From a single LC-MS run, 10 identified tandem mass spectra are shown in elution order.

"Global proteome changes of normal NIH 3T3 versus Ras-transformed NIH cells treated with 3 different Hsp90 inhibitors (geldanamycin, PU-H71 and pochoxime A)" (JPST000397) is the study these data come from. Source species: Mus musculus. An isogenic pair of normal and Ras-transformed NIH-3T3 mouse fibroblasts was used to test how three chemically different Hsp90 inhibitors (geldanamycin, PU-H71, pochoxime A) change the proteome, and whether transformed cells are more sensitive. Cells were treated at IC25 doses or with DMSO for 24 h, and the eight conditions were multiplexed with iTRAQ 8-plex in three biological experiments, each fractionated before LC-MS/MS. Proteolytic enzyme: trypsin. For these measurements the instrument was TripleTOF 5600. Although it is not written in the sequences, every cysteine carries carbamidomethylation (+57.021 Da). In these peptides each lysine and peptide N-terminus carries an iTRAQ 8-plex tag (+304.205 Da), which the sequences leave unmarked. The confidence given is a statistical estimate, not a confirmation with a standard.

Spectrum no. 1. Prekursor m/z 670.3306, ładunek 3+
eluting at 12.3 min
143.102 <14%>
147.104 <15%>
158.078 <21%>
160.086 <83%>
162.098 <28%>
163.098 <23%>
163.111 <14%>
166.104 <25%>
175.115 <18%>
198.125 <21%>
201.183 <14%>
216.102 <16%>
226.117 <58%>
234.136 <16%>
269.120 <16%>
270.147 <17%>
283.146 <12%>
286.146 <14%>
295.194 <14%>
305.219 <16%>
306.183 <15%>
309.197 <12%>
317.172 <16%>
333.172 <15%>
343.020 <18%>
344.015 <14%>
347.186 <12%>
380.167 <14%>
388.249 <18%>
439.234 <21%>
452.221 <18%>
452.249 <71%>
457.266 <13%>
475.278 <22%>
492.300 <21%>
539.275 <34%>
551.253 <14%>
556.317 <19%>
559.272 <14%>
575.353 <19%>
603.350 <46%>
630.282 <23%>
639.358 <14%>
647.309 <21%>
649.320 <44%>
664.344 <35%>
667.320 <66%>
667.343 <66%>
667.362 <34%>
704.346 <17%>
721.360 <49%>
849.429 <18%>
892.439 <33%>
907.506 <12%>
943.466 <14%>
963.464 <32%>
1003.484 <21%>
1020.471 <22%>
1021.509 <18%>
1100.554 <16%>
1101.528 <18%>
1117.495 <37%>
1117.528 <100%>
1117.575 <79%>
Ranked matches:
1. M[+15.9949]SQPQPGNQGPQTYR - 99%
Peaks accounted for: 1117.528 = y10, 452.249 = b1, 667.343 = b3, 721.360 = y6, 649.320 = b3-H2O, 664.344 = y5, 539.275 = b2, 892.439 = b5, 963.464 = y8, 475.278 = b2-CH4SO, 1020.471 = y9, 439.234 = y3, 647.309 = y5-NH3, 849.429 = y7, 704.346 = y6-NH3, 551.253 = int PGNQGP, 559.272 = y10 2+

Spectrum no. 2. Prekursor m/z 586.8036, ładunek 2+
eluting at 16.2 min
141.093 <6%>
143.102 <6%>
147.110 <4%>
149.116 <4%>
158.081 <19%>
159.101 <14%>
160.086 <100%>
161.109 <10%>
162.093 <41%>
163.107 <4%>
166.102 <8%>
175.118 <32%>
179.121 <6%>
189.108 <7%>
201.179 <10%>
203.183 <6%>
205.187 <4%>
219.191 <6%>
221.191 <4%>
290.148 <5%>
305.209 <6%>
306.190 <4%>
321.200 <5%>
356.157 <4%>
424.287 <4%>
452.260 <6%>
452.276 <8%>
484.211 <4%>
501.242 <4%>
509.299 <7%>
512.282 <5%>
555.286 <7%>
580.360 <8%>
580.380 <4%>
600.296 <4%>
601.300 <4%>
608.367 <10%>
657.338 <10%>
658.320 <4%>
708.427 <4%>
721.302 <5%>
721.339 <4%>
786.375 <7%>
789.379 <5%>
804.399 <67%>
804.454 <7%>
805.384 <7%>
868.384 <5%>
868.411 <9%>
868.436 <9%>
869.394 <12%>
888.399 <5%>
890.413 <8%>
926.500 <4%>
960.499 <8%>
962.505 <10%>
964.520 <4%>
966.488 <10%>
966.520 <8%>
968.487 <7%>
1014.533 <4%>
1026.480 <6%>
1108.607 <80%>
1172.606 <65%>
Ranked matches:
1. FGVQM[+15.9949]DR - 90%
Peaks accounted for: 175.118 = y1, 608.367 = b3, 452.276 = b1, 509.299 = b2, 305.209 = tag ion, 290.148 = y2, 580.380 = a3, 424.287 = a1, 501.242 = y4-CH4SO, 721.339 = y6

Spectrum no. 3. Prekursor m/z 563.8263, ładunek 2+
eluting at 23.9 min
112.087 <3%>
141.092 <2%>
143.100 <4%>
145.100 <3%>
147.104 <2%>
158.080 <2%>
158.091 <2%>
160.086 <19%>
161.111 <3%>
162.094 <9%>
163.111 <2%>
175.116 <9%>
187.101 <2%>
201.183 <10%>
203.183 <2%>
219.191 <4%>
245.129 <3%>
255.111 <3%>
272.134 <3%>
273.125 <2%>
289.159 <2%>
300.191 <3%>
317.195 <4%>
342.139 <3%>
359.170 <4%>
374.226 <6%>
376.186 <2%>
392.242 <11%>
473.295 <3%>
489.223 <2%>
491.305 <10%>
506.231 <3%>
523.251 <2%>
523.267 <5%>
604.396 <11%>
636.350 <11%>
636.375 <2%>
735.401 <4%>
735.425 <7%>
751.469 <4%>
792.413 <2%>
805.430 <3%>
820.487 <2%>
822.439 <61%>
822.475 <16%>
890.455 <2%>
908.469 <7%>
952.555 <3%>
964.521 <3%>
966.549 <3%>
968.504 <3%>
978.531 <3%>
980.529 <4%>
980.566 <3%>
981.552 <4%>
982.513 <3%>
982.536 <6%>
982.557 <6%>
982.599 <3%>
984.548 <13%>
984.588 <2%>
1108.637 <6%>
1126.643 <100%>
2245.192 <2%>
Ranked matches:
1. SVLFSNR - 99%
Peaks accounted for: 604.396 = b3, 392.242 = b1, 636.350 = y5, 491.305 = b2, 175.116 = y1, 735.425 = y6, 523.267 = y4, 751.469 = b4, 359.170 = y3-NH3, 272.134 = y2-NH3, 506.231 = y4-NH3, 112.087 = immonium R-NH3, 952.555 = b6, 473.295 = b2-H2O, 158.091 = y1-NH3, 820.487 = b5-H2O, 289.159 = y2

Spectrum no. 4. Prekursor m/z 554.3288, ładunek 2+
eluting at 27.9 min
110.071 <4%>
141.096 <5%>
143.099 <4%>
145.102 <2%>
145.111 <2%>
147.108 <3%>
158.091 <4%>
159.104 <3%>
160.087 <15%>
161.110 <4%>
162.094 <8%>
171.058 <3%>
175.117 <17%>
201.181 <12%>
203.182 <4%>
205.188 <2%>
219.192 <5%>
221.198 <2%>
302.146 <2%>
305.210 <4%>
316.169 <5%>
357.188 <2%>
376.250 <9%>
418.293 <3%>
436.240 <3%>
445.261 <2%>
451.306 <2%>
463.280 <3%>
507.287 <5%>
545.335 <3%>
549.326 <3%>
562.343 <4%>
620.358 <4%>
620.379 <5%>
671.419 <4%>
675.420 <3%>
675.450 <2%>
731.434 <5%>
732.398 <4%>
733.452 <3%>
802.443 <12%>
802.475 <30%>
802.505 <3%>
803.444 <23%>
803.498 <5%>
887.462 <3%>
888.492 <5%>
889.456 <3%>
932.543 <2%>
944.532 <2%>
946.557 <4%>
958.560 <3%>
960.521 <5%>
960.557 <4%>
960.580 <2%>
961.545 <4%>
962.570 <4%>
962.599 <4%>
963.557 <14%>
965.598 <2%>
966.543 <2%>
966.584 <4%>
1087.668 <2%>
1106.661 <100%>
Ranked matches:
1. AMILAER - 90%
Peaks accounted for: 175.117 = y1, 376.250 = b1, 620.379 = b3, 507.287 = b2, 158.091 = y1-NH3, 305.210 = tag ion, 732.398 = y6, 733.452 = b4, 357.188 = y3-H2O

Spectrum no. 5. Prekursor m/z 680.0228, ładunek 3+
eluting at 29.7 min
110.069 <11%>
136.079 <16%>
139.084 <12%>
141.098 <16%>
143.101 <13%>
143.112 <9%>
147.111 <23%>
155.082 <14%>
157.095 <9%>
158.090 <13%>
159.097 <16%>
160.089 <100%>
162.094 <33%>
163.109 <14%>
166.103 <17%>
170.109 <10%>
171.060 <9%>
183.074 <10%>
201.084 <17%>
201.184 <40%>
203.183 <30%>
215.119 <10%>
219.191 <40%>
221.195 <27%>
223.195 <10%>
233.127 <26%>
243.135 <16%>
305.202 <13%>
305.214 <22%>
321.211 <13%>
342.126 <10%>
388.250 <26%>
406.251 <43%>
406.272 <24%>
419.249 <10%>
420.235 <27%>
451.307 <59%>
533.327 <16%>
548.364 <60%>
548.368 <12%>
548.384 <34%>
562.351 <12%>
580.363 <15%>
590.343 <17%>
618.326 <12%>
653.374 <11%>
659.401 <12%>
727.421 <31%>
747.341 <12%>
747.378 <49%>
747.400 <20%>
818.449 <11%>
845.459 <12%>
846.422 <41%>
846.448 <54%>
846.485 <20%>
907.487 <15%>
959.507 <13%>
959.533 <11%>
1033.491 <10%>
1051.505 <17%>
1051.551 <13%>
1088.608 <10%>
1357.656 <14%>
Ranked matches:
1. DLGTTDSGPYFEK - 90%
Peaks accounted for: 451.307 = y1, 727.421 = y3, 420.235 = b1, 590.343 = b3, 1051.505 = b8, 533.327 = b2, 580.363 = y2, 562.351 = a3, 1033.491 = b8-H2O

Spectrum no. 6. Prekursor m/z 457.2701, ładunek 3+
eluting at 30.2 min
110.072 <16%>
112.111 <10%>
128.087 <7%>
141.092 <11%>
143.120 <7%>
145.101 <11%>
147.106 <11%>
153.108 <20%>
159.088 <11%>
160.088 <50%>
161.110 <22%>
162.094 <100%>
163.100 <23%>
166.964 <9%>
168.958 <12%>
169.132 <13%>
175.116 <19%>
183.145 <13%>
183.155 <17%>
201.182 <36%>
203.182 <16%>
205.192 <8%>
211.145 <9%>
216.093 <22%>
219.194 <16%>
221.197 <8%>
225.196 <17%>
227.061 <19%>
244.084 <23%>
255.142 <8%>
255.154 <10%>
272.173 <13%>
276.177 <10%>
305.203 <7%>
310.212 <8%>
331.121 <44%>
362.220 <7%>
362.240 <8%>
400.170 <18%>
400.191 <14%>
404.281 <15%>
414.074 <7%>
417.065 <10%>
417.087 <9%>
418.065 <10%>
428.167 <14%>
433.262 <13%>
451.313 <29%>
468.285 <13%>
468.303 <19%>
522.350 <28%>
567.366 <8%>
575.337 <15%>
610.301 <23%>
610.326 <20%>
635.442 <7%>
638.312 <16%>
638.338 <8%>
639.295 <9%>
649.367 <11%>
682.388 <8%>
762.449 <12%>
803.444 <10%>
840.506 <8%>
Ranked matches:
1. VGGGIDVPVPR - 90%
Peaks accounted for: 175.116 = y1, 404.281 = b1, 575.337 = b4, 272.173 = y2, 468.285 = y4, 803.444 = b6, 682.388 = y6, 255.142 = y2-NH3, 567.366 = y5

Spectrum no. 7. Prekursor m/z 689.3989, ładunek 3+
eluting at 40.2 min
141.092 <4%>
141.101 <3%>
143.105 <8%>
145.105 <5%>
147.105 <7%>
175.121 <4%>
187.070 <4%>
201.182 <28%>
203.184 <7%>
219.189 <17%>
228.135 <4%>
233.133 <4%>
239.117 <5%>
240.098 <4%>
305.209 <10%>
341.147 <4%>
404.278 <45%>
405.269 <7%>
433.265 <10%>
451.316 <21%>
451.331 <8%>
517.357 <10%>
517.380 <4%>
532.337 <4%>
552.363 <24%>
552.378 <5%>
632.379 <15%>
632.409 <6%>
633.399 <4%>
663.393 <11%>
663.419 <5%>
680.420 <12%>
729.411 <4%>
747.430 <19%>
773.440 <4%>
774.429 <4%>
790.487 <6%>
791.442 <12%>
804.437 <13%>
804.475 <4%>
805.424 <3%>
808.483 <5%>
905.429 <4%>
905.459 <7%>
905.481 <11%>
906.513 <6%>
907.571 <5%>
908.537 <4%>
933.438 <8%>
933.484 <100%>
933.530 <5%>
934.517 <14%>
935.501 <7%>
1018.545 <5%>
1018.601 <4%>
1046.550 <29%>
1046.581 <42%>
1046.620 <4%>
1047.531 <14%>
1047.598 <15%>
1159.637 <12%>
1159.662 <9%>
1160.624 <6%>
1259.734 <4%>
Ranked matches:
1. VLDDGELLVQQTK - 99%
Peaks accounted for: 933.484 = b6, 404.278 = b1, 1046.581 = b7, 552.363 = y2, 451.316 = y1, 747.430 = b4, 804.437 = b5, 680.420 = y3, 791.442 = y4-NH3, 905.481 = a6, 663.393 = y3-NH3, 517.357 = b2, 305.209 = tag ion, 1159.662 = b8, 790.487 = y4-H2O, 808.483 = y4, 187.070 = int GE, 228.135 = int VQ, 729.411 = b4-H2O

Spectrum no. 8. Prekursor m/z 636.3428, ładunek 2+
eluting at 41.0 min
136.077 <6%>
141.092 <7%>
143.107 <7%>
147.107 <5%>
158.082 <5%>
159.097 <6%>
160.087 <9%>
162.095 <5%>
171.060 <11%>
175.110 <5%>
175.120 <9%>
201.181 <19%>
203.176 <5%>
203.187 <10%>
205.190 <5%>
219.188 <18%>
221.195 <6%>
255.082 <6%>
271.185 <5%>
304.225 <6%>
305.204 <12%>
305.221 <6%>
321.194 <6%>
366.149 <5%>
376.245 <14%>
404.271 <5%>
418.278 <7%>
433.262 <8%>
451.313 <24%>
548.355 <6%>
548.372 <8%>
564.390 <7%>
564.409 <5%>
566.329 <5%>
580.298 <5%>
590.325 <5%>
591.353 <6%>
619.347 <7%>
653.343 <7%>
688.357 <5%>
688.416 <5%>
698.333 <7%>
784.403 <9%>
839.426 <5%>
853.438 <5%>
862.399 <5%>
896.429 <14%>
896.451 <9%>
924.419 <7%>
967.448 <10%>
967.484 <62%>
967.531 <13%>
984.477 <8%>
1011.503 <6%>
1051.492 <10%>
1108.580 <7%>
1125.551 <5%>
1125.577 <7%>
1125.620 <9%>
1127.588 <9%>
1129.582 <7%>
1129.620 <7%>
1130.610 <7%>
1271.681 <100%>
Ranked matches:
1. AGWSFMLR - 90%
Peaks accounted for: 1271.681 = precursor, 376.245 = b1, 896.451 = y7, 175.120 = y1, 984.477 = b6, 653.343 = y5, 619.347 = b3, 591.353 = a3, 853.438 = b5, 839.426 = y6

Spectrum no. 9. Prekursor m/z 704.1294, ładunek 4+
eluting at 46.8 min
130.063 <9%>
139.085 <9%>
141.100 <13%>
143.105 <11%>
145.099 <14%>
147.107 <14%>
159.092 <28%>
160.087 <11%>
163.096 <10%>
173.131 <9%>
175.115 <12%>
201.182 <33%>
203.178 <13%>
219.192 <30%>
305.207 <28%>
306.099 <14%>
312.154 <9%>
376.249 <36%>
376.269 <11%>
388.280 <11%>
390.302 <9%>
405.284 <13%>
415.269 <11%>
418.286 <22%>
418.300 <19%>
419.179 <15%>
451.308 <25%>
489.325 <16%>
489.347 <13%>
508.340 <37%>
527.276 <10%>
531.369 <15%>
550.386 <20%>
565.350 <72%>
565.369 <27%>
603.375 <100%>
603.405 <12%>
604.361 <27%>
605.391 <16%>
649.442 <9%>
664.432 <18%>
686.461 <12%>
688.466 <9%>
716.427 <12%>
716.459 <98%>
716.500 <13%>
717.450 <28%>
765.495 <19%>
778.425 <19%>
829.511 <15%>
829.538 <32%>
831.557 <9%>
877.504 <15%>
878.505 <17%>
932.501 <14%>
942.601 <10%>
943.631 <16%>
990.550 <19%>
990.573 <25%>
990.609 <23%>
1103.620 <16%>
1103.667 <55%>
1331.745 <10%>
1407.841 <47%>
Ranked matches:
1. AINILLEGNSDTTSWETVGGK - 90%
Peaks accounted for: 603.375 = b3, 716.459 = b4, 508.340 = y2, 376.249 = b1, 829.538 = b5, 159.092 = immonium W, 565.369 = y3, 664.432 = y4, 489.325 = b2, 877.504 = y6-NH3, 688.466 = a4

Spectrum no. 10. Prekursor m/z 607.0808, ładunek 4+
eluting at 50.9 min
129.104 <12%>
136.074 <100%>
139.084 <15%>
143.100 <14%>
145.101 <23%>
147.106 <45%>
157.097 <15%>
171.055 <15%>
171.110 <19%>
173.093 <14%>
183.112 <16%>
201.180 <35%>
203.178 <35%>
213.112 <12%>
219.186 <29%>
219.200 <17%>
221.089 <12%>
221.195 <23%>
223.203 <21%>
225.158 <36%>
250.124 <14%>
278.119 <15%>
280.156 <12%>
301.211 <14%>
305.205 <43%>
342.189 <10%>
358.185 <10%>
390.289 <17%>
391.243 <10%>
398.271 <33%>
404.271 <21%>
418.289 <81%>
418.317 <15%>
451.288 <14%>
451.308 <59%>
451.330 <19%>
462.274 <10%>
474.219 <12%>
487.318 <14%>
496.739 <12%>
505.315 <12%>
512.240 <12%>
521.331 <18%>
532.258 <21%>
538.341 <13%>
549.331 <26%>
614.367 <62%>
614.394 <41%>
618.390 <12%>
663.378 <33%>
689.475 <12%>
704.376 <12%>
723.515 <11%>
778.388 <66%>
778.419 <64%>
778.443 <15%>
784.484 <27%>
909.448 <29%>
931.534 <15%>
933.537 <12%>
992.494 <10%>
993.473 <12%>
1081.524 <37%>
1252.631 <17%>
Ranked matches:
1. LMNDMTAVALNYGIYK - 90%
Peaks accounted for: 136.074 = immonium Y, 418.289 = b1, 778.419 = b4, 1081.524 = b7, 663.378 = b3, 909.448 = b5, 784.484 = y4, 549.331 = b2, 993.473 = b6-NH3, 992.494 = b6-H2O